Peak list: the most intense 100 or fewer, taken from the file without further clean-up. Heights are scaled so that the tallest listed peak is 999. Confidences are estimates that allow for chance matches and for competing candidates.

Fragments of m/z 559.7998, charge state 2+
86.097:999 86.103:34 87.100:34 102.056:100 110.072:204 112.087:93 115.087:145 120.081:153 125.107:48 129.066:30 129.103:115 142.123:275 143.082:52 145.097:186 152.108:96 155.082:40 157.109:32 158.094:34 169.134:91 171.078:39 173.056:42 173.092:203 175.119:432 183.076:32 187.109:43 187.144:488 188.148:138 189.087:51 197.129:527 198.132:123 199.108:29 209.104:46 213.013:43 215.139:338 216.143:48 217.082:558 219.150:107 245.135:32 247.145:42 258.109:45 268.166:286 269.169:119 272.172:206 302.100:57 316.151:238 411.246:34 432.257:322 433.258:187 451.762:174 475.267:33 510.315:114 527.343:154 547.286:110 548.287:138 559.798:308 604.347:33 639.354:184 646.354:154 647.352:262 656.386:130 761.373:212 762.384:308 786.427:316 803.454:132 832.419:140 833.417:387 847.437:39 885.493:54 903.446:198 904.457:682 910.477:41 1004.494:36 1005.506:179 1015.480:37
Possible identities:
1. TDVFEVRPR (prob. 0.99)
Bond coverage: 6 of 8
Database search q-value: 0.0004
Measured neutral mass: 1117.585 Da
Peak labels: 102.056 immonium E, 112.087 immonium R-NH3, 120.081 immonium F, 157.109 y1-H2O, 158.094 y1-NH3, 175.119 y1, 189.087 a2, 217.082 b2, 272.172 y2, 316.151 b3, 411.246 y3-NH3, 451.762 y7++, 510.315 y4-NH3, 527.343 y4, 559.798 parent++, 639.354 y5-NH3, 656.386 y5, 786.427 y6-NH3, 803.454 y6, 847.437 b7, 885.493 y7-NH3
Probable second peptide in the scan: LTAADVDGTVR (2+, m/z 559.30): 215.139 b2, 432.257 y4, 547.286 y5, 646.354 y6, 832.419 y8

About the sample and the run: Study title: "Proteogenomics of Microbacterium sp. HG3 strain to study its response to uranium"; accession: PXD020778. The origin of the sample is Microbacterium sp. The proteins had been digested by trypsin. Spectra from Q Exactive HF.